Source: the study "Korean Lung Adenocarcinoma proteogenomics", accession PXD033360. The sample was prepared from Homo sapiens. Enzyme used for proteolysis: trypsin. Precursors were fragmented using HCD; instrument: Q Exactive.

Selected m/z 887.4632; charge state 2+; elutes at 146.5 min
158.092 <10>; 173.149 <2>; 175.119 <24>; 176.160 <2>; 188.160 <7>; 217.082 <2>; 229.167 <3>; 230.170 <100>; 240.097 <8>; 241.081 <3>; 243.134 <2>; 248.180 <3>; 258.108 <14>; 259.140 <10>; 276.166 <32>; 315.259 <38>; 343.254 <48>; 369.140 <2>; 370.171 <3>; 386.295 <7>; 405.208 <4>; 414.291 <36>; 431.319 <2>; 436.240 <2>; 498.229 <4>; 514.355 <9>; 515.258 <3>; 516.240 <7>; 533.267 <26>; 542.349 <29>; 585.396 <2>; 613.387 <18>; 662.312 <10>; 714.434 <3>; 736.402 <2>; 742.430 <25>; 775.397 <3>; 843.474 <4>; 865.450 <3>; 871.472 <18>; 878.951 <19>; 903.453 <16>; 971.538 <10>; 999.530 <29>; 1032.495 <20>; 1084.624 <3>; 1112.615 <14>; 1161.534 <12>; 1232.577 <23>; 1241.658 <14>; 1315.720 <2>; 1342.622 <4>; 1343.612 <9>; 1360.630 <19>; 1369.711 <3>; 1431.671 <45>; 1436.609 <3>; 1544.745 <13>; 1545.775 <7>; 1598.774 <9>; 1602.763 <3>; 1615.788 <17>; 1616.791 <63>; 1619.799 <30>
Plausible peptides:
  (+229.16)-LAQAEEQLEQETR, near certain, 99%
Mods: a TMT 6/10/11-plex tag on the N-terminus
Chemical formula: C71[13C]4H125N20[15N]O28
Precursor error: +0.6 ppm
Fragment assignments: 230.170 [tag ion], 343.254 [b_1], 1431.671 [y_12], 315.259 [a_1], 414.291 [b_2], 276.166 [y_2], 542.349 [b_3], 999.530 [b_7], 533.267 [y_4], 742.430 [b_5], 175.119 [y_1], 1232.577 [y_10], 1032.495 [y_8], 1360.630 [y_11], 878.951 [precursor-17^2], 871.472 [b_6], 613.387 [b_4], 903.453 [y_7], 1241.658 [b_9], 1112.615 [b_8], 258.108 [int. EQ], 1161.534 [y_9], 158.092 [y_1-17], 259.140 [y_2-17], 662.312 [y_5], 971.538 [a_7], 514.355 [a_3], 1343.612 [y_11-17], 240.097 [int. EQ-18], 516.240 [y_4-17], 386.295 [a_2], 843.474 [a_6], 1342.622 [y_11-18], 405.208 [y_3], 515.258 [y_4-18], 714.434 [a_5], 1369.711 [b_10], 1084.624 [a_8], 775.397 [y_6], 243.134 [int. LE], 585.396 [a_4]